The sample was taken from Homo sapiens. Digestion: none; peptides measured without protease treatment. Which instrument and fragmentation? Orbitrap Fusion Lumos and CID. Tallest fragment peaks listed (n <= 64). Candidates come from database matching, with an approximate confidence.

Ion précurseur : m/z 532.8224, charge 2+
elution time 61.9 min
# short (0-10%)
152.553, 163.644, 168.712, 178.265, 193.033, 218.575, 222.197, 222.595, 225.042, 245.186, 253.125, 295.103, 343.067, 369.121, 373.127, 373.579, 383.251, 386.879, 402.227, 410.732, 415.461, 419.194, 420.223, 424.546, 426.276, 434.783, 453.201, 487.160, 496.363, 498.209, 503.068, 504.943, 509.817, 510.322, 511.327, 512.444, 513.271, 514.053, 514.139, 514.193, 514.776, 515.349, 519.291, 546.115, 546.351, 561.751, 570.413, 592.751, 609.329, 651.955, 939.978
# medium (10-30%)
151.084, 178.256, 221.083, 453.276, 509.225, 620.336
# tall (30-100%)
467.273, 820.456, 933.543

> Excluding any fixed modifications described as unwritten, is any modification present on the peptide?
No.

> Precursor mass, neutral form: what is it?
Neutral mass = 2 × (m/z − 1.00728) = 1063.630 Da.

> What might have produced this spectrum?
1. KQYVTSLLL 0.95

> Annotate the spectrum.
y2 at 245.19, b7²⁺ at 410.73, b3 at 420.22, b8²⁺ at 467.27, b4 at 519.29, y5 at 546.35, b5 at 620.34, b7 at 820.46, b8 at 933.54

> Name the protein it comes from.
Signal transducer and activator of transcription 6 (STAT6, P42226), residues 544 to 552.

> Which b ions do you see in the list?
b3, b4, b5, b7 and b8.

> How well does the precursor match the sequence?
m/z (calc) = 532.8211; error = +2.3 ppm.

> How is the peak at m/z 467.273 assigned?
The identity of the m/z 467.273 peak is b8²⁺: the first 8 residues (KQYVTSLL), charge 2+.